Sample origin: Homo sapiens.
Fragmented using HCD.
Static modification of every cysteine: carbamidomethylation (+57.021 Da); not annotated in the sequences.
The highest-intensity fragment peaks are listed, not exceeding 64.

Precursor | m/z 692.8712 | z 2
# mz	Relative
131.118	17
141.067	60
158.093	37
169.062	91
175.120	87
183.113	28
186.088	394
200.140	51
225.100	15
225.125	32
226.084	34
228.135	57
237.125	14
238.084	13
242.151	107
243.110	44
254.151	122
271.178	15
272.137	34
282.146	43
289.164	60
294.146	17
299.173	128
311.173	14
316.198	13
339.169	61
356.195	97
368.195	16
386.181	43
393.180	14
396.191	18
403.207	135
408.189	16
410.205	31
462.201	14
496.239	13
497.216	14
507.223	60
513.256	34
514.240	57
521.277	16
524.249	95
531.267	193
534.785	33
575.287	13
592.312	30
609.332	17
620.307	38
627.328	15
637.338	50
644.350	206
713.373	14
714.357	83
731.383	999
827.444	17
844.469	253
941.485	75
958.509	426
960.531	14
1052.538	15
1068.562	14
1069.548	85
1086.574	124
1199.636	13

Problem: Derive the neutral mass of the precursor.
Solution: With 1.00728 as the proton mass, (m/z − 1.00728) × 2 = 1383.728 Da.

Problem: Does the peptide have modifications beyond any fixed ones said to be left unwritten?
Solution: No, none to report.

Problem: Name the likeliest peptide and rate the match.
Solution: ANLQNISLQNNR
P(correct): 99%

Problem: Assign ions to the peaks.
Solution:
m/z 175.120: y(1)
m/z 289.164: y(2)
m/z 403.207: y(3)
m/z 531.267: y(4)
m/z 644.350: y(5)
m/z 731.383: y(6)
m/z 844.469: y(7)
m/z 958.509: y(8)
m/z 1086.574: y(9)
m/z 186.088: b(2)
m/z 299.173: b(3)
m/z 272.137: y(2)-NH3
m/z 386.181: y(3)-NH3
m/z 513.256: y(4)-H2O
m/z 514.240: y(4)-NH3
m/z 627.328: y(5)-NH3
m/z 713.373: y(6)-H2O
m/z 714.357: y(6)-NH3
m/z 827.444: y(7)-NH3
m/z 941.485: y(8)-NH3
m/z 1068.562: y(9)-H2O
m/z 1069.548: y(9)-NH3
m/z 534.785: y(9)-H2O^2+
m/z 169.062: b(2)-NH3
m/z 282.146: b(3)-NH3
m/z 410.205: b(4)-NH3
m/z 524.249: b(5)-NH3
m/z 637.338: b(6)-NH3
m/z 158.093: a(2)
m/z 271.178: a(3)
m/z 200.140: internal NL-CO
m/z 228.135: internal NL
m/z 242.151: internal LQ
m/z 243.110: internal QN
m/z 356.195: internal NLQ